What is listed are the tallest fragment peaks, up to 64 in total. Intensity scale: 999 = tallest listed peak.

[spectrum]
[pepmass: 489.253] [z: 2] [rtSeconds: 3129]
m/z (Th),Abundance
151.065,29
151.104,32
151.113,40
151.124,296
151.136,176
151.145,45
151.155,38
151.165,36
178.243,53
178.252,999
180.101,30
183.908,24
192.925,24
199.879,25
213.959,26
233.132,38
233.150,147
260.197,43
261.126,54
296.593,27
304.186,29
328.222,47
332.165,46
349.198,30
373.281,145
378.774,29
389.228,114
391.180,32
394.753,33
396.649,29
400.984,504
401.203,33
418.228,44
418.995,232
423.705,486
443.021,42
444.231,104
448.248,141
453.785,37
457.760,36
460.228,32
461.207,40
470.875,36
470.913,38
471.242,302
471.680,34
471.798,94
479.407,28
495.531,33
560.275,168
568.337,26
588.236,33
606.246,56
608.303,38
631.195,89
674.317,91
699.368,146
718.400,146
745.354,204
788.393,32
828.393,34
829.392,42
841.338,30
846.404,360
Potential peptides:
1. M(+15.99)LAEVNATI: 0.99
PTMs: oxidation on M1; Monoisotopic mass: 976.4899 Da; Intensity explained: 22%; Precursor neutral mass: 976.491 Da
Ion assignments:
| m/z | ion |
|---|---|
| 233.150 | y2 |
| 304.186 | y3 |
| 418.228 | y4 |
| 261.126 | b2 |
| 332.165 | b3 |
| 461.207 | b4 |
| 560.275 | b5 |
| 674.317 | b6 |
| 745.354 | b7 |
| 846.404 | b8 |
| 401.203 | y4-NH3 |
| 699.368 | y7-H2O |
| 828.393 | b8-H2O |
| 233.132 | a2 |

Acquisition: The sample analysed here came from Homo sapiens. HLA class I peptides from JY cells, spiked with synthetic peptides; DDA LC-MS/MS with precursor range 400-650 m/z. Experimental condition: strain: JY cell line. Data were acquired on peptides that had not been treated with a protease. Frag. method: CID.